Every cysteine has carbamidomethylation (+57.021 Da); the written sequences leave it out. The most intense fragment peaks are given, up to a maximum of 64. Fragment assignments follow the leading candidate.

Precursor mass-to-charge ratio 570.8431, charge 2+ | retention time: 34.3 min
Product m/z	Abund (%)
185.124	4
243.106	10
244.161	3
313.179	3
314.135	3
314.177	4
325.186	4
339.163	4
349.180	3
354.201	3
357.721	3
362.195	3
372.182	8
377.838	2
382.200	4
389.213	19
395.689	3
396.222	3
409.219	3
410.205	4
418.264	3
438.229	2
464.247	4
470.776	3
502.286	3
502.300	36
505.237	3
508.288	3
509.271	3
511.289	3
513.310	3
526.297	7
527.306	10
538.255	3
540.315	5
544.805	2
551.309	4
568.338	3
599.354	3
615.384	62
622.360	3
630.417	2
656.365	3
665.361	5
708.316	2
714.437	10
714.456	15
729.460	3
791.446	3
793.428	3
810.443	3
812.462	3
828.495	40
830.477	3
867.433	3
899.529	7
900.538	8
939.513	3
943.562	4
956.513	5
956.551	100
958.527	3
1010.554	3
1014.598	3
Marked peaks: 389.213 -> y3 +NQK, 502.300 -> y4 +I, 615.384 -> y5 +I, 714.456 -> y6 +V, 828.495 -> y7 +N, 899.529 -> y8 +A, 956.551 -> y9 +G, 526.297 -> b6, 372.182 -> y3-NH3, 939.513 -> y9-NH3, 409.219 -> b5-H2O, 410.205 -> b5-NH3, 508.288 -> b6-H2O, 509.271 -> b6-NH3, 622.360 -> b7-NH3
First choice: AIGANVIINQK
Conf.: confident, 99%
Monoisotopic mass: 1139.6663 Da
Error: +4.7 ppm
Intensity explained: 64%
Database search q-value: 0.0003
Observed mass: 1139.672 Da

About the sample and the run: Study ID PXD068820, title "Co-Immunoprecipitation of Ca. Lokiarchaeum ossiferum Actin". The sample under study is from Candidatus Lokiarchaeum ossiferum. The sample: material: formaldehyde-crosslinked cell lysate; treatment: anti-Lokiactin antibody pull-down; extract: immunoprecipitation, on-bead digest. Enzyme used for proteolysis: trypsin. Run on timsTOF HT.